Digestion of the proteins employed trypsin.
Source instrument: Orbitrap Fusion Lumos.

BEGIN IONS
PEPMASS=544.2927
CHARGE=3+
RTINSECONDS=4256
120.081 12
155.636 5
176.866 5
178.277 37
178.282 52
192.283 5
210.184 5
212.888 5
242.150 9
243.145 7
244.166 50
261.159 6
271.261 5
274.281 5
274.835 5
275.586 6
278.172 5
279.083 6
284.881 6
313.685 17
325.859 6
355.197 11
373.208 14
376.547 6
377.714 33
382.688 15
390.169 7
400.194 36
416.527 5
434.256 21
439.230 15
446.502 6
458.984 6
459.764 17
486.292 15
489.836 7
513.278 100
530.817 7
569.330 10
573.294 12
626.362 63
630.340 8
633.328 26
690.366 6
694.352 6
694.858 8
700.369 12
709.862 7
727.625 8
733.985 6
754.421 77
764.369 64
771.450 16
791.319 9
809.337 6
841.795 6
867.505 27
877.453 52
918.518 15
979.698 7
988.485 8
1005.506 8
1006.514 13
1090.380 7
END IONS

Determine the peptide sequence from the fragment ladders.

The precursor at m/z 544.2927 with charge 3+ has a neutral mass of 1629.856 Da.

Reading the y ions from the C-terminus, with water plus a proton (19.018) as the start:
y2 244.166: +225.148 = a gap that could be K + P
y3 373.208: +129.042 = E
y4 486.292: +113.084 = L/I
y5 633.328: +147.036 = M(+15.99)
y6 764.369: +131.041 = M
y7 877.453: +113.084 = L/I
y8 1005.506: +128.053 = Q
Last y ion to MH+: 625.36 = an unresolved gap

The b series goes from the N-terminus, and its starting value is a proton (1.007):
b? 400.194: +399.187 = an unresolved gap
b? 513.278: +113.084 = L/I
b? 626.362: +113.084 = L/I
b? 754.421: +128.059 = Q
b? 867.505: +113.084 = L/I

These steps get as far as <gap 399.187>LLQLMM(+15.99)LE<gap 225.148>, leaving the gaps open. L stands for leucine or isoleucine, which have the same mass.

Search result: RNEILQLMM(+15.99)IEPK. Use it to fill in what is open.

Gap 399.187 -> RNE (399.187)
Gap 225.148 -> PK (225.148)
The whole peptide comes to 1629.858 Da, against 1629.856 measured.

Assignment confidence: probable, 95%
Identified fragments: 242.15: int LQ, 244.17: y2, 279.08: int MM(+15.99), 313.69: b5++, 355.20: y3-H2O, 373.21: y3, 377.71: b6++, 382.69: y6++, 390.17: int M(+15.99)IE, 400.19: b3, 434.26: b7++, 439.23: y7++, 486.29: y4, 513.28: b4, 569.33: y5-CH4SO, 573.29: b9++, 626.36: b5, 633.33: y5, 694.35: b11++, 694.86: b11++ 13C, 700.37: y6-CH4SO, 754.42: b6, 764.37: y6, 867.51: b7, 877.45: y7, 988.49: y8-NH3, 1005.51: y8